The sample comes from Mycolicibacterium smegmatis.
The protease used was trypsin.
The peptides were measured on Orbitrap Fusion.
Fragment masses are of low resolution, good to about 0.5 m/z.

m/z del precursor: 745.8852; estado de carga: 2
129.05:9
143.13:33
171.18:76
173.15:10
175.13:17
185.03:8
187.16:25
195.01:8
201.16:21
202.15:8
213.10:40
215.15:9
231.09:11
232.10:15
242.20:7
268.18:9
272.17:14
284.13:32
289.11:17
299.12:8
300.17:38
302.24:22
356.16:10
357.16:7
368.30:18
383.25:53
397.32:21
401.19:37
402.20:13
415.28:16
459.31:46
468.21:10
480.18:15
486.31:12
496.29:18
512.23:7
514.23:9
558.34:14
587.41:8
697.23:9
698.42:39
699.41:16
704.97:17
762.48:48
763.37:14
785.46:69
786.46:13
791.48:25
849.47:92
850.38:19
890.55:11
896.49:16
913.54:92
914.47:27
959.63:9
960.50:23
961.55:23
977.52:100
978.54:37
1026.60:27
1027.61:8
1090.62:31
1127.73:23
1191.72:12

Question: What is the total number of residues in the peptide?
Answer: 14 residues long.

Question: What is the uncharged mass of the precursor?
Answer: The neutral mass is 1489.756 Da, from (m/z − 1.00728) × 2.

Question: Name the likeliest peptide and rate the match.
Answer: VAETIQSGM[Oxidation]VGINR (confidence 99%)

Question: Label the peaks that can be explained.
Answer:
y1+	175.13
y2+	289.11
y4+	459.31
y5+	558.34
y7+	762.48
y8+	849.47
y9+	977.52
y10+	1090.62
y11+	1191.72
b2+	171.18
b3+	300.17
b4+	401.19
b5+	514.23
b8+	786.46
y9-NH3+	960.50
y11-H2O++	587.41
b4-H2O+	383.25
b5-H2O+	496.29
a2+	143.13
a5+	486.31
a3+ or y2-NH3+	272.17
y7+ M+1	763.37
y8+ M+1	850.38
y9+ M+1	978.54

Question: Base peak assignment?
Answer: Ion y9+ is the peak at m/z 977.52: the last 9 residues (QSGMVGINR), charge 1+.

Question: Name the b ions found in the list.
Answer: b2, b3, b4, b5 and b8.